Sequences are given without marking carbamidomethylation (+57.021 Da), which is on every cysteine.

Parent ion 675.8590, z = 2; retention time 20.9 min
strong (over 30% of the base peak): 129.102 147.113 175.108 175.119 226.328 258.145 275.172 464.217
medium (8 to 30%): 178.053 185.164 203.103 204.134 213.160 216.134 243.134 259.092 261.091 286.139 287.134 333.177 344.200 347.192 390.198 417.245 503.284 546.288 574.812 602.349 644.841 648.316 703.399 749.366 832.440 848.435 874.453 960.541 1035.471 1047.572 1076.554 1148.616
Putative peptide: TTTSKETVLDQK
Confidence: confident
Modified residues: none
Chemical formula: C56H99N15O23
Share of listed intensity explained: 60%
Bonds covered: 10 of 11
Measured neutral mass: 1349.703 Da
Order taken from the database: none
Assignments: 147.113 y1 | 275.172 y2 | 390.198 y3 | 503.284 y4 | 602.349 y5 | 703.399 y6 | 832.440 y7 | 960.541 y8 | 1047.572 y9 | 1148.616 y10 | 574.812 y10^2 | 203.103 b2 | 648.316 b6 | 749.366 b7 | 848.435 b8 | 1076.554 b10 | 129.102 y1-H2O | 258.145 y2-NH3 | 286.139 b3-H2O | 175.108 a2 | 185.164 int(VL-CO) | 213.160 int(VL) | 216.134 int(SK)

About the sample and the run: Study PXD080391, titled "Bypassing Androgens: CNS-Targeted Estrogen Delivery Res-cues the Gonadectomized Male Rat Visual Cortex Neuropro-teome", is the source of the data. The biological source of the sample is Rattus norvegicus. Visual cortex homogenized in 8 M urea, reduced, alkylated, trypsin digested, C18 cleanup; nanoLC on PepMap Neo C18 with Orbitrap Exploris 480, positive mode, DDA (90 min gradient) and DIA (60 min, variable 8 m/z windows). Sample details: strain: Brown Norway; material: visual cortex. Digestion: trypsin. Recorded on Orbitrap Exploris 480.